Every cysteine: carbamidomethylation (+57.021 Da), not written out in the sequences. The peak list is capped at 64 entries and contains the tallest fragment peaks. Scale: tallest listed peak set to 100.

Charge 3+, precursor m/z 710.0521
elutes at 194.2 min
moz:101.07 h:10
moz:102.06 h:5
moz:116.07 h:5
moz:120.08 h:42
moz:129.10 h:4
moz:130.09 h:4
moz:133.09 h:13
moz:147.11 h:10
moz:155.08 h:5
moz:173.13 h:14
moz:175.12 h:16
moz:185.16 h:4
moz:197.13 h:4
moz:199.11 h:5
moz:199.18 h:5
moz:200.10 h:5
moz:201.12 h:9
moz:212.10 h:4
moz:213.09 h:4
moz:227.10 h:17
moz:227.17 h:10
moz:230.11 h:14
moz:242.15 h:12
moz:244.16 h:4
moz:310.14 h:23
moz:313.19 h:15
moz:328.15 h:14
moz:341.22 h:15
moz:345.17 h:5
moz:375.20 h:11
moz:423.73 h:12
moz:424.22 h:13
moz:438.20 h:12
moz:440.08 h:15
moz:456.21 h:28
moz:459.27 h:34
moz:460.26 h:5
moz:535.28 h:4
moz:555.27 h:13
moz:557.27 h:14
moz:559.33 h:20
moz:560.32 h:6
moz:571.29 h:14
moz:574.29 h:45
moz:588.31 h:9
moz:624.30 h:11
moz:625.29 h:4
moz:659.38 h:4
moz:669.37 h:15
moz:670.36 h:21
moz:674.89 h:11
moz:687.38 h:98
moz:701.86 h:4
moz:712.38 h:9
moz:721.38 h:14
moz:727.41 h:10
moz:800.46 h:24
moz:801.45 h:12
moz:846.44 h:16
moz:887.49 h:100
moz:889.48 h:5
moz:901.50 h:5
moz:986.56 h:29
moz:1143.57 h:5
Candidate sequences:
  QALQFVPETQVSLLDNGLR	confident, 99%
Elemental formula: C94H154N26O30
Calculated mass: 2127.1324 Da
Mass error: +1.0 ppm
Explained intensity: 76%
Neutral mass: 2127.134 Da
Order not shown by the fragments: Q1-A2, Q4-F5, P7-Q10, N16-L18
Annotated peaks: 175.12 [y1]; 459.27 [y4]; 574.29 [y5]; 800.46 [y7]; 887.49 [y8]; 986.56 [y9]; 721.38 [y13(2+)]; 200.10 [b2]; 313.19 [b3]; 588.31 [b5]; 687.38 [b6]; 557.27 [y5-17]; 712.38 [y13-18(2+)]; 424.22 [b4-17]; 571.29 [b5-17]; 669.37 [b6-18]; 670.36 [b6-17]; 101.07 [a1]; 560.32 [a5]; 173.13 [SL-28 internal]; 197.13 [VP internal]; 199.11 [PE-28 internal]; 199.18 [LL-28 internal]; 201.12 [SL internal]; 212.10 [TQ-18 internal]; 227.10 [PE internal]; 227.17 [LL internal]; 230.11 [TQ internal]; 242.15 [LQ internal]; 310.14 [PET-18 internal]; 328.15 [PET internal]; 375.20 [QFV internal]; 456.21 [PETQ internal]; 555.27 [PETQV internal]; 102.06 [immonium E]; 120.08 [immonium F]

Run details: The sample was taken from Homo sapiens. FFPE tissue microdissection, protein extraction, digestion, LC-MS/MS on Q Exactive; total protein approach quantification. Sample details: material: colorectal tissue, microdissected cells (FFPE); clinical group: adenoma. These are HCD spectra.